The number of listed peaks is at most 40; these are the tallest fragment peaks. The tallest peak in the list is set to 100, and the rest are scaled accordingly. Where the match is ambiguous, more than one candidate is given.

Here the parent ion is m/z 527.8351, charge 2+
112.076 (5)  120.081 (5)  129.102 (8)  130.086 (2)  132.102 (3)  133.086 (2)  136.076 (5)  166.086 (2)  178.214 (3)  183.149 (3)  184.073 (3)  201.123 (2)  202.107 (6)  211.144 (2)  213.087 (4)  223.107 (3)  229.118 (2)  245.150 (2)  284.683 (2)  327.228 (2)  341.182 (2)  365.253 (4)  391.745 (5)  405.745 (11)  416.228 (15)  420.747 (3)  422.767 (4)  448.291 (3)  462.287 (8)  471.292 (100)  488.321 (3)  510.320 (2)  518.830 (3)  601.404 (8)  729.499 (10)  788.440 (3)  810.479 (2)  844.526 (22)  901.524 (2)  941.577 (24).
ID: IPDKLRSLL
Reliability: secure
PTMs: none; Chemical formula: C48H87N13O13; Error: +1.0 ppm; Matched intensity: 72%; Protein match: ATP-binding cassette sub-family C member 6 (ABCC6, O95255); Position in protein: 1059-1067; Species: Homo sapiens; Precursor neutral mass: 1053.656 Da; Residues whose order the peaks leave open: R6-S7
Peak assignments: y1 132.102; a2 183.149; SL internal 201.123; b2 211.144; PD internal 213.087; PDK internal 341.182; y6(2+) 365.253; b7(2+) 405.745; y7(2+) 422.767; b8(2+) 462.287; y8(2+) 471.292; y4 488.321; precursor-H2O(2+) 518.830; y5 601.404; y6 729.499; b7 810.479; y7 844.526; y8 941.577

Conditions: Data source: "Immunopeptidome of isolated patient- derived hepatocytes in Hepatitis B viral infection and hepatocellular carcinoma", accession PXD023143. Source species: Homo sapiens. Protease treatment was omitted before the peptides were measured. Acquired on Orbitrap Fusion Lumos with HCD.